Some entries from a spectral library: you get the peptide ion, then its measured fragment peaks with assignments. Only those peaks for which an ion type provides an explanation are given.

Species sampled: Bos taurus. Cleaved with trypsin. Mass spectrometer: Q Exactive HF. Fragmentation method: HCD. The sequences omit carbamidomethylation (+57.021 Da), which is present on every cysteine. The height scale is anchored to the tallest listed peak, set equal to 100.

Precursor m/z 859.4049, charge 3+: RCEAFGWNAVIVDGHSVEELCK
546.736;100 b9++
1092.465;77 b9
1191.536;59 b10
1272.585;57 y11
1173.518;51 y10
1385.670;51 y12
721.303;49 b6
307.143;47 y2
159.092;47 W immonium
511.218;40 b8++
907.385;37 b7
864.413;36 y7
1079.497;34 b19++ iso1
1058.490;34 y9
1021.427;30 b8
664.281;29 b5
1304.618;26 b11
110.071;24 H immonium
147.113;24 y1
454.197;22 b7++
1163.536;21 a10
1079.002;21 b19++
678.310;20 y5
1064.473;18 a9
1518.715;18 b13
1014.469;18 b18++
693.336;18 y12++
129.102;16 y1-H2O
1575.723;15 b14
420.227;14 y3
587.262;14 y10++
1001.466;14 y8
777.380;14 y6
529.750;13 y9++
596.272;12 b10++
517.219;12 b4
549.268;12 y4
501.240;12 y8++
1484.748;12 y13
1537.754;11 y14-H2O
171.112;11 internal AV
636.798;11 y11++
120.081;11 F immonium
358.150;10 internal GWN
900.416;10 b16++
853.737;10 precursor-NH3+++
1135.545;10 b20++
133.043;9 C(cam) immonium
130.086;9 y1-NH3
856.901;8 b15++
244.109;8 internal GW
Certainty: 0.99

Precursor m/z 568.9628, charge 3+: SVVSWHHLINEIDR
159.113;100 a2
187.108;44 b2
110.071;42 H immonium
1009.539;42 y8
175.119;37 y1
872.483;29 y7
505.275;25 y8++
573.802;24 y9++
759.399;22 y6
646.316;18 y5
710.863;17 y11++ iso1
710.358;17 y11++
159.092;14 W immonium
667.349;6 y10++ iso1
666.844;6 y10++
Certainty: 0.99